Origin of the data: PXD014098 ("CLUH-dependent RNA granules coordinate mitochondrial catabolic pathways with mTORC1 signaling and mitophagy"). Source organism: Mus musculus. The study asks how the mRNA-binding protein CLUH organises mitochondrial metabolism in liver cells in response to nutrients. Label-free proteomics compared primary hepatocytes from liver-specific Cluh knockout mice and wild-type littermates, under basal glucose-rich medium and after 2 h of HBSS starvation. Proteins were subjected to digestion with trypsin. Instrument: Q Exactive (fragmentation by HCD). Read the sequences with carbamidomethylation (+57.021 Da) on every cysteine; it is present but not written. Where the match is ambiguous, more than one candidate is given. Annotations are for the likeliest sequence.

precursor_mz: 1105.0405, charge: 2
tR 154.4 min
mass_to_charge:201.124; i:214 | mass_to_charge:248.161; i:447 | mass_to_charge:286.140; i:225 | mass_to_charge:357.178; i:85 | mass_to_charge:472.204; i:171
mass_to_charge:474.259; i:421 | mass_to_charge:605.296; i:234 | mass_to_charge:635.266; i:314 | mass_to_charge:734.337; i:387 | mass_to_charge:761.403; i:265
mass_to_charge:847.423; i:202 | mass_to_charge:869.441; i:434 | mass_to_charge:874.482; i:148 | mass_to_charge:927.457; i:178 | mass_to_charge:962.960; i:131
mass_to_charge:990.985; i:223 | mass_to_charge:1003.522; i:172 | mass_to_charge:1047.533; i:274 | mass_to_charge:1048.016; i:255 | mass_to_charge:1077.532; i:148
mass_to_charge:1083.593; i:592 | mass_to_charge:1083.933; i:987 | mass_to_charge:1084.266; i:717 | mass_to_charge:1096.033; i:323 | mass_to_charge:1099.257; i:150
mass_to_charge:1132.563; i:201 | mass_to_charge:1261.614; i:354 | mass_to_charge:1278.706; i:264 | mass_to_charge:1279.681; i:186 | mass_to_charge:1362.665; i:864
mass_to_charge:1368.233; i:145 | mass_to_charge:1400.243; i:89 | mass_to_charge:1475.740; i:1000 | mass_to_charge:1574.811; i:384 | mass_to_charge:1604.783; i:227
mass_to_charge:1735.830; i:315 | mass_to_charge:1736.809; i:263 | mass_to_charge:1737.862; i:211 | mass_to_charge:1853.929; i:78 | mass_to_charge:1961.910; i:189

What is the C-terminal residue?
Lysine, K.

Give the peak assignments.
{"201.124": "a2", "248.161": "y2", "286.140": "b3", "357.178": "b4", "472.204": "b5", "474.259": "y4", "605.296": "y5", "635.266": "b6", "734.337": "b7", "761.403": "y6", "847.423": "b8", "869.441": "y14++", "874.482": "y7", "990.985": "y17++", "1003.522": "y8", "1047.533": "y18++", "1096.033": "prec-H2O++", "1132.563": "y9", "1261.614": "y10", "1362.665": "y11", "1475.740": "y12", "1574.811": "y13", "1604.783": "b14", "1735.830": "b15", "1737.862": "y14", "1961.910": "b17"}

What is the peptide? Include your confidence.
DLGADYVLTEEELRMPETK 0.99

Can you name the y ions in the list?
y2, y4, y5, y6, y7, y8, y9, y10, y11, y12, y13, y14, y17 and y18.

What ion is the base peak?
The ion y12 gives the peak at m/z 1475.740; it corresponds to the last 12 residues (LTEEELRMPETK), charge 1+.

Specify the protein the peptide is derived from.
Enoyl-[acyl-carrier-protein] reductase, mitochondrial (Mecr, Q9DCS3), residues 230 to 248.

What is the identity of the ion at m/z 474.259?
Peak at m/z 474.259, assigned y4: the last 4 residues (PETK), charge 1+.